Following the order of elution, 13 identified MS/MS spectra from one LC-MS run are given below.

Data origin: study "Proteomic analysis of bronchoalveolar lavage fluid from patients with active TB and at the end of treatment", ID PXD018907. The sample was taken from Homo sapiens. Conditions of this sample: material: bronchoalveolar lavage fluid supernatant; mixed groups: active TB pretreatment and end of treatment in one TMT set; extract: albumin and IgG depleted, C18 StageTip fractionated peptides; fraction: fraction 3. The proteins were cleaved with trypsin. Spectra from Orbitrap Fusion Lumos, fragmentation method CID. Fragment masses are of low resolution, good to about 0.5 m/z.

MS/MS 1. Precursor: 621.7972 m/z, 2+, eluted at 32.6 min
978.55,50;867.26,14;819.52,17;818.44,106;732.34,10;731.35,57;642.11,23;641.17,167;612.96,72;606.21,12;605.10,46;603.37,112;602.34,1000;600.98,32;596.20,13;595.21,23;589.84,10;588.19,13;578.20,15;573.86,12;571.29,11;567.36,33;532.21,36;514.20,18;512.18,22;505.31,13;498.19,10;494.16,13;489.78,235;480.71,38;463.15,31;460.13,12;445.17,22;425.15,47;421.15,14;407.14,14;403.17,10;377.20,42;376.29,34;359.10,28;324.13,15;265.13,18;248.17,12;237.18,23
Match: TYC(+57.02)SEPEK(+229.16), high
Chemical formula: C50[13C]4H84N11[15N]O19S
Matched intensity: 79%
Backbone bonds with an ion: 6 of 7
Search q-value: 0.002
Protein's organism: Homo sapiens
Assigned peaks: 237.18 -> a2 | 376.29 -> y1 | 425.15 -> b3 | 480.71 -> y6-18^2 | 489.78 -> y6^2 | 505.31 -> y2 | 512.18 -> b4 | 602.34 -> y3 | 603.37 -> y3+i | 612.96 -> prec-18^2 | 641.17 -> b5 | 642.11 -> b5+i | 731.35 -> y4 | 732.34 -> y4+i | 818.44 -> y5 | 819.52 -> y5+i | 978.55 -> y6

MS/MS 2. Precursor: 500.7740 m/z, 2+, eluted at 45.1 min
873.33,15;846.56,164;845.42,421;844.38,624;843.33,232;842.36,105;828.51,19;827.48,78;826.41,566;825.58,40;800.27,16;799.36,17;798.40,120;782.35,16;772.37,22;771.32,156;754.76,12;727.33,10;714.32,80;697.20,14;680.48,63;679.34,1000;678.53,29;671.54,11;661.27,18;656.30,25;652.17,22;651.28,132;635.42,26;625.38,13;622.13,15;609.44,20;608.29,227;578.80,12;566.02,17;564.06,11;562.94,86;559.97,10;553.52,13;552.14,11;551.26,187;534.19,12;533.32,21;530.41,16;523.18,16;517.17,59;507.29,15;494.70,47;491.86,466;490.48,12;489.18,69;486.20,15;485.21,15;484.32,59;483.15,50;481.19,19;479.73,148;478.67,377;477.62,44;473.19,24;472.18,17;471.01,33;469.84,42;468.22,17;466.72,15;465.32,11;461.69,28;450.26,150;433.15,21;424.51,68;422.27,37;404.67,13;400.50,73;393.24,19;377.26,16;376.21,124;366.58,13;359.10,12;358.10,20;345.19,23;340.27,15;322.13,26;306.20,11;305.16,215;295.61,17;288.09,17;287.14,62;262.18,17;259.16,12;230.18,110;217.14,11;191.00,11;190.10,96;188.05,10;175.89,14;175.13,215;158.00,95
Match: (+229.16)-GYTGAFR, high
Chemical formula: C43[13C]4H70N11[15N]O12
Matched intensity: 48%
Backbone bonds with an ion: 4 of 6
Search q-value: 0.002
Peptide ends: one end was not made by the enzyme
Assigned peaks: 158.00 -> y1-17 | 175.13 -> y1 | 287.14 -> b1 | 305.16 -> y2-17 | 322.13 -> y2 | 376.21 -> y3-17 | 377.26 -> y3-17+i | 422.27 -> a2 | 433.15 -> y4-17 | 450.26 -> b2 or y4 | 491.86 -> prec-18^2 | 551.26 -> b3 or y5 | 608.29 -> b4 | 609.44 -> b4+i | 679.34 -> b5 | 680.48 -> b5+i | 714.32 -> y6 | 798.40 -> a6 | 826.41 -> b6 | 827.48 -> b6+i

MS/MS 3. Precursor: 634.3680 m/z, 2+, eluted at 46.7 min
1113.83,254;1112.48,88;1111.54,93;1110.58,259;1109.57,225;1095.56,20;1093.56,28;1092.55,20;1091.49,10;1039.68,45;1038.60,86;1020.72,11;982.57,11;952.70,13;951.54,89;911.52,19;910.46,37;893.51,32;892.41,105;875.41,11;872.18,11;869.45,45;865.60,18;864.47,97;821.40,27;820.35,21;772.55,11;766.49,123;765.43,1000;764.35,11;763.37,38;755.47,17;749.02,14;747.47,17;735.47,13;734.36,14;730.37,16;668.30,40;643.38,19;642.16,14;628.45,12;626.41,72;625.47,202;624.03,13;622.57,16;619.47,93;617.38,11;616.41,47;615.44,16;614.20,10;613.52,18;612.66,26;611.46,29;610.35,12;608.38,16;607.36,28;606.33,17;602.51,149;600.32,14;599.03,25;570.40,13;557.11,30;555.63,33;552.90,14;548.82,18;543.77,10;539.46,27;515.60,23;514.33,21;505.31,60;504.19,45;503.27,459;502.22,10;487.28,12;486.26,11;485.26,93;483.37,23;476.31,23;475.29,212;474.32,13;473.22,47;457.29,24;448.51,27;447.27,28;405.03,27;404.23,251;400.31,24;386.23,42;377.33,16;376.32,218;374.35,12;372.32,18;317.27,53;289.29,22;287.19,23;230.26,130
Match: (+229.16)-SSVPYEK(+229.16), high
Chemical formula: C52[13C]8H96N10[15N]2O17
Matched intensity: 55%
Backbone bonds with an ion: 6 of 6
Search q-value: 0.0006
Protein's organism: Homo sapiens
Peptide ends: one end was not made by the enzyme
Assigned peaks: 289.29 -> a1 | 317.27 -> b1 | 376.32 -> y1 | 377.33 -> y1+i | 386.23 -> b2-18 | 404.23 -> b2 | 405.03 -> b2+i | 475.29 -> a3 | 485.26 -> b3-18 | 486.26 -> b3-18+i | 503.27 -> b3 | 504.19 -> b3+i | 505.31 -> y2 | 625.47 -> prec-18^2 | 668.30 -> y3 | 763.37 -> b5 | 764.35 -> b5+i | 765.43 -> y4 | 766.49 -> y4+i | 864.47 -> y5 | 865.60 -> y5+i | 892.41 -> b6 | 893.51 -> b6+i | 951.54 -> y6 | 952.70 -> y6+i

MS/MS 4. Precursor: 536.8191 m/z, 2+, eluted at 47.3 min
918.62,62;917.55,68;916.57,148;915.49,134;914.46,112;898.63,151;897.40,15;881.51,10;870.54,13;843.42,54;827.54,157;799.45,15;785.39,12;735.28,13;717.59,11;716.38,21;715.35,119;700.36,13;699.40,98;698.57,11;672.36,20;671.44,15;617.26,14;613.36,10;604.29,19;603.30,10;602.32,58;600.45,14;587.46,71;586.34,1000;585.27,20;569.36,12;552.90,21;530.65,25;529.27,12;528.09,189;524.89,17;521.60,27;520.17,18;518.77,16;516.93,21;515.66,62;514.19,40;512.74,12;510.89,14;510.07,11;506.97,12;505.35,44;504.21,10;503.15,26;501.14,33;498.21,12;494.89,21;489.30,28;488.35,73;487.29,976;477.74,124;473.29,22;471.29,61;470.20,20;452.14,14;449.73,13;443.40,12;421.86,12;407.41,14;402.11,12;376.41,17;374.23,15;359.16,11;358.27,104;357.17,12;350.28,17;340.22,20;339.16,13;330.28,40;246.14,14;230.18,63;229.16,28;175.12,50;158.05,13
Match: (+229.16)-QLDIQAR, high
Chemical formula: C43[13C]4H82N13[15N]O14
Matched intensity: 65%
Backbone bonds with an ion: 6 of 6
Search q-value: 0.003
Peptide ends: one end was not made by the enzyme
Assigned peaks: 175.12 -> y1 | 229.16 -> y2-17 | 330.28 -> a1 | 358.27 -> b1 | 359.16 -> b1+i | 471.29 -> b2 | 487.29 -> y4 | 488.35 -> y4+i | 528.09 -> prec-18^2 | 586.34 -> b3 | 587.46 -> b3+i | 602.32 -> y5 | 603.30 -> y5+i | 699.40 -> b4 | 700.36 -> b4+i | 715.35 -> y6 | 716.38 -> y6+i | 827.54 -> b5 | 898.63 -> b6

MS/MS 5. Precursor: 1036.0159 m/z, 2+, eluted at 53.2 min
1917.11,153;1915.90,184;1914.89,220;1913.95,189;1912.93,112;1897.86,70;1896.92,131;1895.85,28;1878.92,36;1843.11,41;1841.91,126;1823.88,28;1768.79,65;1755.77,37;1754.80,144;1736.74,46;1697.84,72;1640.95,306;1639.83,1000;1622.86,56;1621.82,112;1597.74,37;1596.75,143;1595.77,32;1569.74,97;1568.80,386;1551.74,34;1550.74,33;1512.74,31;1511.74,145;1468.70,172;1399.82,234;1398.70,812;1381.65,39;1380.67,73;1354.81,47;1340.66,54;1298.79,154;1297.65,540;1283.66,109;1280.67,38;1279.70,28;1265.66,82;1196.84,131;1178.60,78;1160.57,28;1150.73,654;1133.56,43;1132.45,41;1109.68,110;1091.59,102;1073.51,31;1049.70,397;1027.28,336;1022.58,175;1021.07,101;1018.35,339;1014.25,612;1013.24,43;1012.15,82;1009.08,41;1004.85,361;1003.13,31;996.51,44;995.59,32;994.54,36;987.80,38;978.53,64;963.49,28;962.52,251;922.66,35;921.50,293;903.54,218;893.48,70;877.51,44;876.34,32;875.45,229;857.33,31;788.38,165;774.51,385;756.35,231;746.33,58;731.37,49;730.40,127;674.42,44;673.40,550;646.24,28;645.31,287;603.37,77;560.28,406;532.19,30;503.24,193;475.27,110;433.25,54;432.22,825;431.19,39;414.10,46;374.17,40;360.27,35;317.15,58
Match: (+229.16)-SDAGLTFTSSSGQQTAQR, high
Chemical formula: C82[13C]4H140N25[15N]O33
Matched intensity: 76%
Backbone bonds with an ion: 17 of 17
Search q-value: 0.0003
Protein's organism: Homo sapiens
Peptide ends: one end was not made by the enzyme
Assigned peaks: 317.15 -> b1 | 374.17 -> y3 | 432.22 -> b2 | 433.25 -> b2+i | 475.27 -> y4 or a3 | 503.24 -> b3 | 560.28 -> b4 | 603.37 -> y5 | 645.31 -> a5 | 673.40 -> b5 | 674.42 -> b5+i | 731.37 -> y6 | 756.35 -> b6-18 or y14^2 | 774.51 -> b6 | 788.38 -> y7 | 875.45 -> y8 | 876.34 -> y8+i | 893.48 -> a7 | 903.54 -> b7-18 | 921.50 -> b7 | 922.66 -> b7+i | 962.52 -> y9 | 963.49 -> y9+i | 994.54 -> a8 | 1022.58 -> b8 | 1027.28 -> prec-18^2 | 1049.70 -> y10 | 1091.59 -> b9-18 | 1109.68 -> b9 | 1133.56 -> y11-17 | 1150.73 -> y11 | 1178.60 -> b10-18 | 1265.66 -> b11-18 | 1279.70 -> y12-18 | 1280.67 -> y12-17 | 1283.66 -> b11 | 1297.65 -> y12 | 1298.79 -> y12+i | 1340.66 -> b12 | 1380.67 -> y13-18 | 1398.70 -> y13 | 1399.82 -> y13+i | 1468.70 -> b13 | 1511.74 -> y14 | 1512.74 -> y14+i | 1550.74 -> y15-18 | 1568.80 -> y15 | 1569.74 -> y15+i | 1596.75 -> b14 | 1597.74 -> b14+i | 1621.82 -> y16-18 | 1639.83 -> y16 | 1640.95 -> y16+i | 1697.84 -> b15 | 1754.80 -> y17 | 1755.77 -> y17+i | 1768.79 -> b16 | 1878.92 -> b17-18 | 1896.92 -> b17 | 1897.86 -> b17+i

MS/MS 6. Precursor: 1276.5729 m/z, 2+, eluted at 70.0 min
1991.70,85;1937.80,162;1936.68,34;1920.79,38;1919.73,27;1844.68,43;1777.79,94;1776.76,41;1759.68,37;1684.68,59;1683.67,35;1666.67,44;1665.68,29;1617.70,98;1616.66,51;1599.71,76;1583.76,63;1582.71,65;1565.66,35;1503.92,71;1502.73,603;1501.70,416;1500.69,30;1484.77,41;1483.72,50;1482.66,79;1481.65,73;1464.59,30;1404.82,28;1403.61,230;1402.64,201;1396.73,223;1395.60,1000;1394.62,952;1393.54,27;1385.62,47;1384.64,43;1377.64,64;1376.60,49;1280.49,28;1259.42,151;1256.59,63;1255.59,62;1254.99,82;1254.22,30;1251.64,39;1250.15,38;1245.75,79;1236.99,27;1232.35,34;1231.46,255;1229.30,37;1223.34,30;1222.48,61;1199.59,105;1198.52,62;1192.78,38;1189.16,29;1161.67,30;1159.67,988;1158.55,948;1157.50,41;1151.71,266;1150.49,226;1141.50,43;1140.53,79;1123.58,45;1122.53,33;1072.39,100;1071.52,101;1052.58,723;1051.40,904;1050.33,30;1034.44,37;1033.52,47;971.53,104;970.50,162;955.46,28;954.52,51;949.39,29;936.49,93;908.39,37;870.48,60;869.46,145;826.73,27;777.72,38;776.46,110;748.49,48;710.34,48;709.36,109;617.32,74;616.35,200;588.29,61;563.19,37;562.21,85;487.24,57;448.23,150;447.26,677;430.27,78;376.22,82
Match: (+229.16)-SLGEC(+57.02)C(+57.02)DVEDSTTC(+57.02)FN(+0.98)AK(+229.16), fairly high
Chemical formula: C98[13C]8H168N24[15N]2O40S3
Matched intensity: 64%
Backbone bonds with an ion: 14 of 17
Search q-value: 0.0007
Protein's organism: Homo sapiens
Assigned peaks: 376.22 -> y1 | 447.26 -> y2 | 448.23 -> y2+i | 487.24 -> b3 | 562.21 -> y3 | 563.19 -> y3+i | 588.29 -> a4 | 616.35 -> b4 | 617.32 -> b4+i | 709.36 -> y4 | 710.34 -> y4+i | 748.49 -> a5 | 776.46 -> b5 | 869.46 -> y5 | 870.48 -> y5+i | 908.39 -> a6 | 936.49 -> b6 | 970.50 -> y6 | 971.53 -> y6+i | 1051.40 -> b7 | 1052.58 -> b7+i | 1071.52 -> y7 | 1122.53 -> a8 | 1140.53 -> y8-18 | 1150.49 -> b8 | 1158.55 -> y8 | 1251.64 -> a9 | 1255.59 -> y9-18 | 1256.59 -> y9-17 | 1376.60 -> b10-18 | 1384.64 -> y10-18 | 1385.62 -> y10-17 | 1394.62 -> b10 | 1395.60 -> b10+i | 1402.64 -> y10 | 1481.65 -> b11 | 1482.66 -> b11+i | 1501.70 -> y11 | 1582.71 -> b12 | 1583.76 -> b12+i | 1599.71 -> y12-17 | 1616.66 -> y12 | 1665.68 -> b13-18 | 1683.67 -> b13 | 1759.68 -> y13-17 | 1776.76 -> y13 | 1919.73 -> y14-17 | 1920.79 -> y14-17+i

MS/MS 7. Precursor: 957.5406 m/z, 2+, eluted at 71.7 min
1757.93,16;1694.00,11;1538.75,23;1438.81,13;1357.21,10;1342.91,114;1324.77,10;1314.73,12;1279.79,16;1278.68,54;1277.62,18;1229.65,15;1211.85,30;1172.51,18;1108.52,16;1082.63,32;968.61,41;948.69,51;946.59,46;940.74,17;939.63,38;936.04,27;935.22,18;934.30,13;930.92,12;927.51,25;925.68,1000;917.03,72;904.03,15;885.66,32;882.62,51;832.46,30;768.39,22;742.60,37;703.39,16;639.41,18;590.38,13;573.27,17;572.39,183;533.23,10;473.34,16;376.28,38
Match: (+229.16)-M(+15.99)VNIENPEGIPVK(+229.16), high
Chemical formula: C79[13C]8H146N18[15N]2O25S
Matched intensity: 27%
Backbone bonds with an ion: 6 of 12
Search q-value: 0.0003
Protein's organism: Homo sapiens
Peptide ends: one end was not made by the enzyme
Assigned peaks: 376.28 -> y1 | 572.39 -> y3 or b3-18 | 742.60 -> y5 | 832.46 -> b5 | 946.59 -> b6 | 948.69 -> prec-18^2 | 968.61 -> y7 | 1082.63 -> y8 | 1229.65 -> b9 | 1342.91 -> b10 | 1538.75 -> b12

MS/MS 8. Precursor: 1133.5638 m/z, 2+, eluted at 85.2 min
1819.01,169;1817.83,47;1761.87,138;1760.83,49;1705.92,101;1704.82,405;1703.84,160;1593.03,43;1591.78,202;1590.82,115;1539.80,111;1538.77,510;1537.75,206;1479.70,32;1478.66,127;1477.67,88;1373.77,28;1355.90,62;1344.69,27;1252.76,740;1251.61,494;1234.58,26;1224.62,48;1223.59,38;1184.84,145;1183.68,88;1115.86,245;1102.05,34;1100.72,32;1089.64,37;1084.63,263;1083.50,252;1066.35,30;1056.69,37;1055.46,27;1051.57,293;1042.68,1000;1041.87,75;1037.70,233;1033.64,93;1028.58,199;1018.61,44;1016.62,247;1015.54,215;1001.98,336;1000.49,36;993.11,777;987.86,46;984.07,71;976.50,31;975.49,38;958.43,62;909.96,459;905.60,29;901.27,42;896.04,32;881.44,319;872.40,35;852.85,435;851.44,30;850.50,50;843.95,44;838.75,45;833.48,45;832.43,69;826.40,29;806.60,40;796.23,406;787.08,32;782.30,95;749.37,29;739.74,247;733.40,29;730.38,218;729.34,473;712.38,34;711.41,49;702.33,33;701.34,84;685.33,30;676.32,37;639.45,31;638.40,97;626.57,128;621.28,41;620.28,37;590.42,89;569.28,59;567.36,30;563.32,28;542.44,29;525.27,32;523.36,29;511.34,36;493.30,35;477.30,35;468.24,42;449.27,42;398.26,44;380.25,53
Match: (+229.16)-THTC(+57.02)PPC(+57.02)PAPELLGGPSVF, high
Chemical formula: C98[13C]4H157N24[15N]O29S2
Matched intensity: 25%
Backbone bonds with an ion: 12 of 18
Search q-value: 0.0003
Peptide ends: one end was not made by the enzyme
Assigned peaks: 449.27 -> y4 | 468.24 -> b2 | 563.32 -> y6 | 569.28 -> b3 | 626.57 -> b9^2 | 676.32 -> y7 | 701.34 -> a4 | 711.41 -> b4-18 | 729.34 -> b4 | 730.38 -> b4+i | 826.40 -> b5 | 1001.98 -> b17^2 | 1015.54 -> y10 | 1055.46 -> a7 | 1083.50 -> b7 | 1183.68 -> y12 | 1223.59 -> a9 | 1251.61 -> b9 | 1477.67 -> b11 | 1537.75 -> y15 | 1590.82 -> b12 | 1703.84 -> b13 | 1760.83 -> b14 | 1817.83 -> b15

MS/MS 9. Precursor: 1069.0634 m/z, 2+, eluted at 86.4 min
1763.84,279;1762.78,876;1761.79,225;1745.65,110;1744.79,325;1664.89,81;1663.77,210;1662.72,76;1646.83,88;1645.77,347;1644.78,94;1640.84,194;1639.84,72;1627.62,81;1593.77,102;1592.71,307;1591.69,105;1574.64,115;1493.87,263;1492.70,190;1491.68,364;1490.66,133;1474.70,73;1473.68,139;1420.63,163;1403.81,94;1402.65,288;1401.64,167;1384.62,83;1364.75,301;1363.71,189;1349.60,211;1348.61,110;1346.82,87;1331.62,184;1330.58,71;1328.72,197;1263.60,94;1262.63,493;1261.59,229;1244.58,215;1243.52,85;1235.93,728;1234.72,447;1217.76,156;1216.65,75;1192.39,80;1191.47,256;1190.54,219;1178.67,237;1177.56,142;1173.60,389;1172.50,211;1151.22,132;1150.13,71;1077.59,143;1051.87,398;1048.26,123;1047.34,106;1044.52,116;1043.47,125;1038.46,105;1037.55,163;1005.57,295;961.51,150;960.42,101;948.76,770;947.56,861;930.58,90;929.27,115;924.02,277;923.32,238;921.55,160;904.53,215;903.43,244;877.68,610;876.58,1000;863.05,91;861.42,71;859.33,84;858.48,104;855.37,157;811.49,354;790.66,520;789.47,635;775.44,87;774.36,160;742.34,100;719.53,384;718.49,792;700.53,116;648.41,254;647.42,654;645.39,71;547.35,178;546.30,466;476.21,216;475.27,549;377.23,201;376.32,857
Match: AVLDVFEEGTEASAATAVK(+229.16), high
Chemical formula: C91[13C]4H154N21[15N]O33
Matched intensity: 46%
Backbone bonds with an ion: 13 of 18
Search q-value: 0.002
Protein's organism: Homo sapiens
Assigned peaks: 376.32 -> y1 | 377.23 -> y1+i | 475.27 -> y2 | 476.21 -> y2+i | 546.30 -> y3 | 547.35 -> y3+i | 645.39 -> b6 | 647.42 -> y4 | 648.41 -> y4+i | 718.49 -> y5 | 719.53 -> y5+i | 774.36 -> b7 | 775.44 -> b7+i | 789.47 -> y6 | 858.48 -> y7-18 | 876.58 -> y7 | 877.68 -> y7+i | 903.43 -> b8 | 930.58 -> y8-17 | 947.56 -> y8 | 960.42 -> b9 | 1043.47 -> b10-18 | 1172.50 -> b11-18 | 1177.56 -> y10 | 1190.54 -> b11 | 1216.65 -> y11-18 | 1234.72 -> y11 | 1243.52 -> b12-18 | 1261.59 -> b12 | 1330.58 -> b13-18 | 1348.61 -> b13 | 1363.71 -> y12 | 1401.64 -> b14-18 | 1490.66 -> b15 | 1591.69 -> b16 | 1639.84 -> y14 | 1644.78 -> b17-18 | 1662.72 -> b17 | 1761.79 -> b18

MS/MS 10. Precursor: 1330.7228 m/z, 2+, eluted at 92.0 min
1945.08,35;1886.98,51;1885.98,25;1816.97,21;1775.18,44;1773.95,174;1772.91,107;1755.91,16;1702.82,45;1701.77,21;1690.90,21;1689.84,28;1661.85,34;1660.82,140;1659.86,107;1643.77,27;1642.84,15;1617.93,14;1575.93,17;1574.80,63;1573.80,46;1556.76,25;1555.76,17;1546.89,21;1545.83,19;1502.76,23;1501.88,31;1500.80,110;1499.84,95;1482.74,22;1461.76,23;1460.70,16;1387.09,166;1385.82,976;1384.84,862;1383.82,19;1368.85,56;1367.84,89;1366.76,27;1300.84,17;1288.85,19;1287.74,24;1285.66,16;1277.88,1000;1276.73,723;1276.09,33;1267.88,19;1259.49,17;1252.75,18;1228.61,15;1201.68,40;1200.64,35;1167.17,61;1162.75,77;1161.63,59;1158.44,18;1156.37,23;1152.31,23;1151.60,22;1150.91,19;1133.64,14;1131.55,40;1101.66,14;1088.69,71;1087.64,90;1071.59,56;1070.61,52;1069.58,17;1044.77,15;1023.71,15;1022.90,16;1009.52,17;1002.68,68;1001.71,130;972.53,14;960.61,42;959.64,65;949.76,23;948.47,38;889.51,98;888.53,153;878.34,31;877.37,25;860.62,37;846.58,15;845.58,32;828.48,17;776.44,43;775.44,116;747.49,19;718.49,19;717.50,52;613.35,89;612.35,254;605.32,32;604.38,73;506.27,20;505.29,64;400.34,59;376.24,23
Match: (+229.16)-VAPDYILC(+57.02)DPSIQNQIVEK(+229.16), high
Chemical formula: C113[13C]8H196N26[15N]2O36S
Matched intensity: 52%
Backbone bonds with an ion: 16 of 18
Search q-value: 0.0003
Protein's organism: Homo sapiens
Peptide ends: one end was not made by the enzyme
Assigned peaks: 376.24 -> y1 | 400.34 -> b2 | 505.29 -> y2 | 506.27 -> y2+i | 604.38 -> y3 | 605.32 -> y3+i | 612.35 -> b4 | 613.35 -> b4+i | 717.50 -> y4 | 718.49 -> y4+i | 775.44 -> b5 | 776.44 -> b5+i | 845.58 -> y5 | 846.58 -> y5+i | 860.62 -> a6 | 888.53 -> b6 | 889.51 -> b6+i | 959.64 -> y6 | 960.61 -> y6+i | 1001.71 -> b7 | 1002.68 -> b7+i | 1070.61 -> y7-17 | 1087.64 -> y7 | 1088.69 -> y7+i | 1161.63 -> b8 | 1200.64 -> y8 | 1276.73 -> b9 | 1287.74 -> y9 | 1288.85 -> y9+i | 1366.76 -> y10-18 | 1367.84 -> y10-17 | 1368.85 -> y10-17+i | 1384.84 -> y10 | 1460.70 -> b11 | 1482.74 -> y11-17 | 1499.84 -> y11 | 1500.80 -> y11+i | 1556.76 -> b12-17 | 1573.80 -> b12 | 1659.86 -> y12 | 1701.77 -> b13 | 1772.91 -> y13 | 1885.98 -> y14

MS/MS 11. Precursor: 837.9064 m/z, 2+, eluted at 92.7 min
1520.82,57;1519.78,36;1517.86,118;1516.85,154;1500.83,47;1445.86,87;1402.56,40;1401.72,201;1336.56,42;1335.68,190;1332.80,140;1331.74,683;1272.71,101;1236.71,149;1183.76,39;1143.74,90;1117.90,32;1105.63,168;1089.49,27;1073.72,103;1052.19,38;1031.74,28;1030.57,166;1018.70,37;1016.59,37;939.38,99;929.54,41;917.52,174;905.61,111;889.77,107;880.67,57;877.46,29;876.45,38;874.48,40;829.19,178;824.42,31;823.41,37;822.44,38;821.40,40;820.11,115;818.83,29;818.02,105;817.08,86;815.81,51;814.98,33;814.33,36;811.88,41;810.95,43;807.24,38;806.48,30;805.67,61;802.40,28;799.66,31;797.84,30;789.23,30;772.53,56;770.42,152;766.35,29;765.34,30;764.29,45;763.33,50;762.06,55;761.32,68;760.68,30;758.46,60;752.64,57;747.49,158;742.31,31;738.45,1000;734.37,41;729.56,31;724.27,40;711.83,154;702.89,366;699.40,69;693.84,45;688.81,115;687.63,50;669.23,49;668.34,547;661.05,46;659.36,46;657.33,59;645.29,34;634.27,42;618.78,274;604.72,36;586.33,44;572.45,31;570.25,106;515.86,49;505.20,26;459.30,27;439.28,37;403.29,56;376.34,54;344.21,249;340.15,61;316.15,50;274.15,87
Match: (+229.16)-QDILDDSGYVSAY, fairly high
Chemical formula: C71[13C]4H112N15[15N]O27
Matched intensity: 11%
Backbone bonds with an ion: 8 of 12
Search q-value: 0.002
Protein's organism: Homo sapiens
Peptide ends: one end was not made by the enzyme
Assigned peaks: 340.15 -> y3 | 439.28 -> y4 | 586.33 -> b3 | 659.36 -> y6 | 699.40 -> b4 | 814.33 -> b5 | 829.19 -> prec-18^2 | 929.54 -> b6 | 1016.59 -> b7 | 1073.72 -> b8 | 1089.49 -> y10 | 1236.71 -> b9 | 1335.68 -> b10 | 1336.56 -> b10+i

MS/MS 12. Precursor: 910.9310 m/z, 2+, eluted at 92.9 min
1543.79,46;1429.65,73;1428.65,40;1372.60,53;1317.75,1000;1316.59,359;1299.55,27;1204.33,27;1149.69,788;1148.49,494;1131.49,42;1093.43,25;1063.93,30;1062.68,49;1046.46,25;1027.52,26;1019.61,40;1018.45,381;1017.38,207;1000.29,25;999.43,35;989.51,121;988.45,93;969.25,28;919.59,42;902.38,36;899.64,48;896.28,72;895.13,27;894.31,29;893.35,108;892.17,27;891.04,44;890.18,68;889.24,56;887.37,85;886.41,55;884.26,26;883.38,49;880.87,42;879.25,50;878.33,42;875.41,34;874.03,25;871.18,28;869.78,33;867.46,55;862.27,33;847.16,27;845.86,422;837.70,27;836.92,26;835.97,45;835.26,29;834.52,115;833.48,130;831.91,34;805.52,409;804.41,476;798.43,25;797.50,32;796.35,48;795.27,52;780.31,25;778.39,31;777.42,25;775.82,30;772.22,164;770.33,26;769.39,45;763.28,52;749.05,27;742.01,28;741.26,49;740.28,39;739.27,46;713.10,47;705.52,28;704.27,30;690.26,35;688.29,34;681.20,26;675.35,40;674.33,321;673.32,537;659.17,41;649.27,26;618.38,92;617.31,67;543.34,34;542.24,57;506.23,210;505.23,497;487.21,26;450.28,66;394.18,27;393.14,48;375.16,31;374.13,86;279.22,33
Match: (+229.16)-YGPPC(+57.02)PSC(+57.02)PAPEFL, high
Chemical formula: C80[13C]4H122N17[15N]O23S2
Matched intensity: 33%
Backbone bonds with an ion: 7 of 13
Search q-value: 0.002
Protein's organism: Homo sapiens
Peptide ends: one end was not made by the enzyme
Assigned peaks: 279.22 -> y2 | 393.14 -> b1 | 450.28 -> b2 | 487.21 -> y4-18 | 505.23 -> y4 | 506.23 -> y4+i | 673.32 -> y6 | 804.41 -> b5 | 833.48 -> y7 | 883.38 -> b6-18 | 884.26 -> b6-18+i | 988.45 -> b7 | 999.43 -> y9-18 | 1000.29 -> y9-18+i | 1017.38 -> y9 | 1148.49 -> b8 | 1316.59 -> b10 | 1428.65 -> y13

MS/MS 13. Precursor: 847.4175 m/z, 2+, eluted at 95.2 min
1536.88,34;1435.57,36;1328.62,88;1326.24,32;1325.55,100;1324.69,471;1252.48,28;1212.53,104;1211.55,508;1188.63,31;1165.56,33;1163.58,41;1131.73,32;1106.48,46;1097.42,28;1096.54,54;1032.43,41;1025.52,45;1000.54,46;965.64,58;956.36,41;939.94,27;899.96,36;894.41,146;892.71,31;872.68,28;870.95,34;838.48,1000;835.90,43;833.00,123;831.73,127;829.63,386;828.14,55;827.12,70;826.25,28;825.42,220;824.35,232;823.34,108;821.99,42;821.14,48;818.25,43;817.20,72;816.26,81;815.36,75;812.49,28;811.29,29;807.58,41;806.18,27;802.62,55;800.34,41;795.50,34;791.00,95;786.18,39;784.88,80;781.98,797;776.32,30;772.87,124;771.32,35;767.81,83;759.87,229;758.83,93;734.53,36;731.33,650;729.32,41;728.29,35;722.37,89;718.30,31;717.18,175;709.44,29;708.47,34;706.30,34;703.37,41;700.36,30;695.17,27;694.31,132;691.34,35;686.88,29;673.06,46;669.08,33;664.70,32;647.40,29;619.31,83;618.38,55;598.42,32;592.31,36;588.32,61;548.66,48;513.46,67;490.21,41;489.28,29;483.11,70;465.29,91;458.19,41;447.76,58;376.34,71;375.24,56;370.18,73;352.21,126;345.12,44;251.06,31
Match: (+229.16)-TTFDEAMADLHTL, high
Chemical formula: C71[13C]4H117N16[15N]O25S
Matched intensity: 50%
Backbone bonds with an ion: 9 of 12
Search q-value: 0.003
Protein's organism: Homo sapiens
Peptide ends: one end was not made by the enzyme
Assigned peaks: 352.21 -> y3-18 | 370.18 -> y3 | 465.29 -> y4-18 | 598.42 -> y5 | 694.31 -> b4 | 695.17 -> b4+i | 722.37 -> b11-18^2 | 731.33 -> b11^2 | 772.87 -> b12-18^2 | 781.98 -> b12^2 | 800.34 -> y7 | 823.34 -> b5 | 838.48 -> prec-18^2 | 894.41 -> b6 | 1000.54 -> y9 | 1025.52 -> b7 | 1096.54 -> b8 | 1211.55 -> b9 | 1212.53 -> b9+i | 1324.69 -> b10 | 1325.55 -> b10+i